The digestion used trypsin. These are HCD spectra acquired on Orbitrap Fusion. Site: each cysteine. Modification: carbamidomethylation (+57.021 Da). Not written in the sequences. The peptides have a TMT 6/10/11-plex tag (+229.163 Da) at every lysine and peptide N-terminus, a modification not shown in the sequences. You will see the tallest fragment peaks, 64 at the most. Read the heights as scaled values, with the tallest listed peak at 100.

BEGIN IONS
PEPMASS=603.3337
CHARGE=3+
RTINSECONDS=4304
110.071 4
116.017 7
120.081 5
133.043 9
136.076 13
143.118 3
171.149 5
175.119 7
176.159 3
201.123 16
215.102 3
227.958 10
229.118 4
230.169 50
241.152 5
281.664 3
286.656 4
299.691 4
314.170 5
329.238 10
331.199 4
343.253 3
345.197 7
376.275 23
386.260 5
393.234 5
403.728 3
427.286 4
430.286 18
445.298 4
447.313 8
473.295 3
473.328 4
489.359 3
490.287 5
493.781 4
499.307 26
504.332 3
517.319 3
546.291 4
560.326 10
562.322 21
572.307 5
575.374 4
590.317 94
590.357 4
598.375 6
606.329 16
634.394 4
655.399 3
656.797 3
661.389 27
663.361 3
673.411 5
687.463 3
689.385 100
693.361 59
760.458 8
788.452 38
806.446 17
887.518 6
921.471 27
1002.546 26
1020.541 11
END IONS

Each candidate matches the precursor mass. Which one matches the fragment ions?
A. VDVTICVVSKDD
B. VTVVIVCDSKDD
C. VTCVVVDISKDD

The answer is C, VTCVVVDISKDD. For the b and y ions, the match counts are 3 for A, 4 for B and 13 for C.

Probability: 0.99
Matched peaks: {"b4": 689.39, "b3": 590.32, "y4": 693.36, "cleaved tag": 230.17, "b5": 788.45, "a4": 661.39, "y6": 921.47, "b7": 1002.55, "a3": 562.32, "b2": 430.29, "y5": 806.45, "y3": 606.33, "internal IS": 201.12, "y7": 1020.54, "internal SKD": 560.33, "b1": 329.24, "C(cam) immonium": 133.04, "a5": 760.46, "b6": 887.52, "b3-H2O": 572.31, "internal VVD": 314.17, "internal DISK": 673.41, "internal SK-H2O": 427.29, "internal SK": 445.30, "internal DI": 229.12, "internal KD": 473.30, "internal VD": 215.10, "y5++": 403.73}